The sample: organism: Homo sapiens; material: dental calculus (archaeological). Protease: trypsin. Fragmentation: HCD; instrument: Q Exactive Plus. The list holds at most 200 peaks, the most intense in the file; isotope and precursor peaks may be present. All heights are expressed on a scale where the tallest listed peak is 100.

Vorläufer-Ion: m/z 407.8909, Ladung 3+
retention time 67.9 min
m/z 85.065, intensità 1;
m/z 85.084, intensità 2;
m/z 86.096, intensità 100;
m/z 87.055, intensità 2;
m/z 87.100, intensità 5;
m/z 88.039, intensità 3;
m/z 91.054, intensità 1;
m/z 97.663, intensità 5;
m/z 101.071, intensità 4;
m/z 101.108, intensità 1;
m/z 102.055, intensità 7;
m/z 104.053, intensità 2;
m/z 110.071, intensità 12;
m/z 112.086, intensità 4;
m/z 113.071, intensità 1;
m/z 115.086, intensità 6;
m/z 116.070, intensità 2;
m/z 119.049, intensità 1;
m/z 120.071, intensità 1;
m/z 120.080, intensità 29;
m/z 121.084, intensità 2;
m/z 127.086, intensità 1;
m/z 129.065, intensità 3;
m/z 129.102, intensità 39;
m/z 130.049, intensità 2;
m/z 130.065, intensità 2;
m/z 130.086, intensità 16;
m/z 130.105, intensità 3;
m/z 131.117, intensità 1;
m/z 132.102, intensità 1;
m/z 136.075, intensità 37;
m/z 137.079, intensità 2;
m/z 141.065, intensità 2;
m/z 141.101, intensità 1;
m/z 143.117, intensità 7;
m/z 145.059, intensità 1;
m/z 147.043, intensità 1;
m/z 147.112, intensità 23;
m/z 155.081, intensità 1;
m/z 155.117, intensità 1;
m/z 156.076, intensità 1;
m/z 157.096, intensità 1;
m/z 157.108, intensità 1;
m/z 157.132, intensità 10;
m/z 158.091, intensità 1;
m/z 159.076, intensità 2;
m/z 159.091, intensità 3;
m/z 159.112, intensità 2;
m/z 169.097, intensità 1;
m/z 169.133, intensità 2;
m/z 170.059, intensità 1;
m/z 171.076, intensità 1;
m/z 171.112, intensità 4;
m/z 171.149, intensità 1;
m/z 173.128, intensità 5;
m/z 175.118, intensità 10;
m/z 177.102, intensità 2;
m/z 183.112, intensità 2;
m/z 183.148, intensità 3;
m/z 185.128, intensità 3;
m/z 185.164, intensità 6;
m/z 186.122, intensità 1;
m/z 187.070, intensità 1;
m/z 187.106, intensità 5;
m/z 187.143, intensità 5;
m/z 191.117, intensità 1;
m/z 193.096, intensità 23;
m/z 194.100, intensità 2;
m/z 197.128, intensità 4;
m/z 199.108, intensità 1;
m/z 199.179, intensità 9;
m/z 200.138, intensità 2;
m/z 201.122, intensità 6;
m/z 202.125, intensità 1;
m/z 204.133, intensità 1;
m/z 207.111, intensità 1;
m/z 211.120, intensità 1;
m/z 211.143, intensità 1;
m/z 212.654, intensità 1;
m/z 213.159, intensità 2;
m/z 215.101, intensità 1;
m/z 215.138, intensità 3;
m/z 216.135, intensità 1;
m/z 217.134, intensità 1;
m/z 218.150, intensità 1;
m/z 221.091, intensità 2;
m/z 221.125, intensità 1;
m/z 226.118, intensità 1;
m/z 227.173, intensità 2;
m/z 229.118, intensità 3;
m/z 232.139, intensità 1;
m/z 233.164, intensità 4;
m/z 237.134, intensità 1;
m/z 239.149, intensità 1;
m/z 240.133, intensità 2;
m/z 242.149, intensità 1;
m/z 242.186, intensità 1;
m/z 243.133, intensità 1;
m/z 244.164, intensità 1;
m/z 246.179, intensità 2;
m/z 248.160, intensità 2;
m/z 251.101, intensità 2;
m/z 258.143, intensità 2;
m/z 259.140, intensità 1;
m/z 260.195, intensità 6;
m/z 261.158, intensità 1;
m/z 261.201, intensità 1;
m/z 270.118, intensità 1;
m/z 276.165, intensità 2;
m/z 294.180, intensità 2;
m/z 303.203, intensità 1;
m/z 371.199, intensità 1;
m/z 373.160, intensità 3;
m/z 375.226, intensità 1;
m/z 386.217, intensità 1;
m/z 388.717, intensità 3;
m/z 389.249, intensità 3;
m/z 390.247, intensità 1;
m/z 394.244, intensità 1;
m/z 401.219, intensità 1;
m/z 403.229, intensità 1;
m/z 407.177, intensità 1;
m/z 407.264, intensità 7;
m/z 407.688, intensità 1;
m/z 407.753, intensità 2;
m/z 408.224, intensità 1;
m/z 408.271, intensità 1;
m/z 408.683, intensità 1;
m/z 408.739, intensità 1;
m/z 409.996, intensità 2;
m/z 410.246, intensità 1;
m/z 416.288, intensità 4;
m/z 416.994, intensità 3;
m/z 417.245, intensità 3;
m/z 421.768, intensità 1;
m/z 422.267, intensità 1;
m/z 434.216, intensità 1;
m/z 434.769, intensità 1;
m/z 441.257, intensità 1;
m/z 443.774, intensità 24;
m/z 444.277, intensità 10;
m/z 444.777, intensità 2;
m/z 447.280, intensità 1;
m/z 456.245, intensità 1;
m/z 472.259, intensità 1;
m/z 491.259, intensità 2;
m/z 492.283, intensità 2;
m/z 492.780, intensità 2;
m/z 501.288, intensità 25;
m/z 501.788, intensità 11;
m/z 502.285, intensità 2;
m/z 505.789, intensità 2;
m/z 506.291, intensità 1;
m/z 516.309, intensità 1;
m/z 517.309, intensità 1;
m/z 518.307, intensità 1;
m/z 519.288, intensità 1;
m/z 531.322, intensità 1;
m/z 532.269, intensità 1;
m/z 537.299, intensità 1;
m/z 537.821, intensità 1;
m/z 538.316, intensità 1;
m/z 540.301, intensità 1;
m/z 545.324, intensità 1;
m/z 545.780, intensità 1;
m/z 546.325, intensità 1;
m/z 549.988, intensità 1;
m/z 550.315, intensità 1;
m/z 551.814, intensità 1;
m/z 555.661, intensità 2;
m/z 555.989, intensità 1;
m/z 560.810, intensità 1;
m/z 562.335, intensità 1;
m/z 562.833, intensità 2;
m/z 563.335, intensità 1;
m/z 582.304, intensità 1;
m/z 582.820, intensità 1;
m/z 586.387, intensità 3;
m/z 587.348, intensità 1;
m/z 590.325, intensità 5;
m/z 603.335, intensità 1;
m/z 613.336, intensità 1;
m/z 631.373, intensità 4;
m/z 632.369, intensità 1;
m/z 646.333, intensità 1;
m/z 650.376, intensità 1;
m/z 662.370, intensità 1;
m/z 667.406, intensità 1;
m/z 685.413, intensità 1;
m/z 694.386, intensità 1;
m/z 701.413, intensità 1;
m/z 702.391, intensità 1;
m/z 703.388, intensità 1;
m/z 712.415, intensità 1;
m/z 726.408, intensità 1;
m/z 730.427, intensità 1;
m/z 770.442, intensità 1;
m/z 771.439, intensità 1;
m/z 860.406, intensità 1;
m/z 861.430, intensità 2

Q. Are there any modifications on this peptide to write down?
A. None.

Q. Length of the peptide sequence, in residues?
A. Length: 10 residues.

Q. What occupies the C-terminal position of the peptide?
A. R, that is, arginine.

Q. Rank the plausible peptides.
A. GYDVREIITR - confident, 99%

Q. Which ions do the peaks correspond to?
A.
86.096 → imm. L/I
87.100 → imm. L/I 13C
88.039 → imm. D
102.055 → imm. E
112.086 → imm. R-NH3
136.075 → imm. Y
137.079 → imm. Y 13C
157.108 → y1-H2O
158.091 → y1-NH3
175.118 → y1
186.122 → y3-H2O++
187.106 → int(DV-CO)
187.143 → int(IT-CO)
193.096 → a2
194.100 → a2 13C
197.128 → int(IT-H2O)
199.179 → int(II-CO)
215.101 → int(DV)
215.138 → int(IT)
221.091 → b2
227.173 → int(II)
243.133 → int(EI)
259.140 → y2-NH3
276.165 → y2
371.199 → int(DVR)
389.249 → y3
394.244 → y6++
434.769 → y7-H2O++
443.774 → y7++
444.277 → y7++ 13C
444.777 → y7++ 13C2
492.283 → y8-H2O++
492.780 → y8-H2O++ 13C
501.288 → y8++
501.788 → y8++ 13C
582.820 → y9++
631.373 → y5
770.442 → y6-NH3
771.439 → y6-NH3 13C

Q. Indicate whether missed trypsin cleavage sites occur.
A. 1 skipped, after R5.

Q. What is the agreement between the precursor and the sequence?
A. Using the theoretical m/z of 407.8911, one obtains an error of -0.4 ppm.